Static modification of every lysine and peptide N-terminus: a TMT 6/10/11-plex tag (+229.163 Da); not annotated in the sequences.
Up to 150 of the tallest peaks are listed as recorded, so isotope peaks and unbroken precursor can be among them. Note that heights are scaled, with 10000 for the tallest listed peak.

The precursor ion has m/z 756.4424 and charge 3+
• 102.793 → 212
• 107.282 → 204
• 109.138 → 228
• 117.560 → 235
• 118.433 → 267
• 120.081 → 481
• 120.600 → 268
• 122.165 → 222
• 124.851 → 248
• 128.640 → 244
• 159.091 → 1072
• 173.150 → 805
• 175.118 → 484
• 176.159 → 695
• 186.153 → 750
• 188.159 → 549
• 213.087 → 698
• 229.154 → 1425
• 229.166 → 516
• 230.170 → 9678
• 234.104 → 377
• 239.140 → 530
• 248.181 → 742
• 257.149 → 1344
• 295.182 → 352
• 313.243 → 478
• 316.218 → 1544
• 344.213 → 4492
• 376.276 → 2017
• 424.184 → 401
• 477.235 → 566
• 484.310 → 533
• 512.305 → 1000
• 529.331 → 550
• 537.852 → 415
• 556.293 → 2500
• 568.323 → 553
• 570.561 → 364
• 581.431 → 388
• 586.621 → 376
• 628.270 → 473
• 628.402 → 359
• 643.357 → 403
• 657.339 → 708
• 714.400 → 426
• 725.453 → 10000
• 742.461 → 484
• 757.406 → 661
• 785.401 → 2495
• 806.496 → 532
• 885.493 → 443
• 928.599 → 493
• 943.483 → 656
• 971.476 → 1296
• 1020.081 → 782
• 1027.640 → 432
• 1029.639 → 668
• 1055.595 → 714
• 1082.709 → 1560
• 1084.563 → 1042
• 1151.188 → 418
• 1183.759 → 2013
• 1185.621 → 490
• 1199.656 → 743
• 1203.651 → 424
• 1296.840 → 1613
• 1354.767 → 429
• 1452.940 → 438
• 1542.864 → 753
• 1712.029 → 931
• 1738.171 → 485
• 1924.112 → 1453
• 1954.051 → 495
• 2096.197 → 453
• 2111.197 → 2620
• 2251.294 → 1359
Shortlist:
- NPDTQWITKPVH[+15.9949]K	fairly confident
Formula: C95[13C]12H170N23[15N]3O27; Monoisotopic mass: 2266.3042 Da; Share of listed intensity explained: 64%; Bonds covered: 11 of 12; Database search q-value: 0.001; Source protein: Large ribosomal subunit protein eL15 (RPL15, E2QXF3); Protein positions: 145-157; Organism: Canis lupus; Measured neutral mass: 2266.305 Da; Order taken from the database: P2-D3
Peak identities: y4 at 725.453, whole tag at 230.170, b1 at 344.213, b3 at 556.293, b5 at 785.401, y1 at 376.276, y6 at 1183.759, y7 at 1296.840, y5 at 1082.709, a1 at 316.218, y12 at 1924.112, b6 at 971.476, imm W at 159.091, b7 at 1084.563, y2-NH3 at 512.305, y10 at 1712.029, b9 at 1542.864, b4 at 657.339, PD internal at 213.087, a5 at 757.406, a6 at 943.483, y2 at 529.331, b8 at 1185.621, PDTQW internal at 628.270, y3 at 628.402

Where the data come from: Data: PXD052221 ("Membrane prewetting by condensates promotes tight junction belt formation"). Sample species: Canis lupus familiaris. Sample conditions: strain: MDCK-II. Proteolysis: trypsin. Note that the instrument was Orbitrap Fusion Lumos.